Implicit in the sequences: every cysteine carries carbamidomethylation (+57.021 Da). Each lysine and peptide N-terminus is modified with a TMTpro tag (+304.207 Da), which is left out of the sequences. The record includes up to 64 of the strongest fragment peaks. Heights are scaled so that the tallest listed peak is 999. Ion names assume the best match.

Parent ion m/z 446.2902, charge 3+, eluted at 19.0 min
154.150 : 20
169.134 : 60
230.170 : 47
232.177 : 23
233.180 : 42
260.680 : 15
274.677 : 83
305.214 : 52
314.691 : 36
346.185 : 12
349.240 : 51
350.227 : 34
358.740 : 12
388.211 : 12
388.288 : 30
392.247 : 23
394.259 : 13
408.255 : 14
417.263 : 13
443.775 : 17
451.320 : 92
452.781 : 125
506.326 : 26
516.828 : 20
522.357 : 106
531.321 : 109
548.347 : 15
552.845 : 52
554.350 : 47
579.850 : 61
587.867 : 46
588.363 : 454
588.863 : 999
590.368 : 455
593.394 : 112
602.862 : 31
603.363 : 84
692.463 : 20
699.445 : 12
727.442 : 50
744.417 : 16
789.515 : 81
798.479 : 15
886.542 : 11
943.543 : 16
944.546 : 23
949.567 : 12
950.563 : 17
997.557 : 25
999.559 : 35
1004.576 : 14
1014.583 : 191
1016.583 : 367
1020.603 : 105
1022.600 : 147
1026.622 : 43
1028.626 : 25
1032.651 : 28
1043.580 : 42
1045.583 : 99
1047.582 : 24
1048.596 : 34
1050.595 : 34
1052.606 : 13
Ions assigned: y1+ +K (451.320), y2+ +A (522.357), y3+ +A (593.394), y4+ +V (692.463), y5+ +P (789.515), b1+ +S (392.247), b2+ +R (548.347), b2++ (274.677), b5++ +PVA (408.255), b6+ +A (886.542), b6++ (443.775), b2-NH3+ (531.321), b3-NH3++ (314.691), b4-NH3+ (727.442), b5-NH3+ (798.479), intact tag (305.214)
Match: SRPVAAK, very strong
Modified residues: only the fixed ones | Molecular formula: C47[13C]14H107N13[15N]4O15 | Intensity explained: 17% | Cleavages seen: 6 of 6 | Protein match: IQ calmodulin-binding motif-containing protein 1 (Iqcb1, Q8BP00) | Protein positions: 542-548 | Organism: Mus musculus

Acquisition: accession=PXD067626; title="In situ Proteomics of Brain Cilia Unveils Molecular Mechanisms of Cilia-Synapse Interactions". The sample comes from Mus musculus. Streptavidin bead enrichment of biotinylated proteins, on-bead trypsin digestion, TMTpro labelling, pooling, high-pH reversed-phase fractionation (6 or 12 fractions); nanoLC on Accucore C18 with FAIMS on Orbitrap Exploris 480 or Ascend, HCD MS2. Recorded for this sample: extract: streptavidin-enriched biotinylated proteins; fraction: fraction 10. The digestion used trypsin. The data were collected using HCD fragmentation.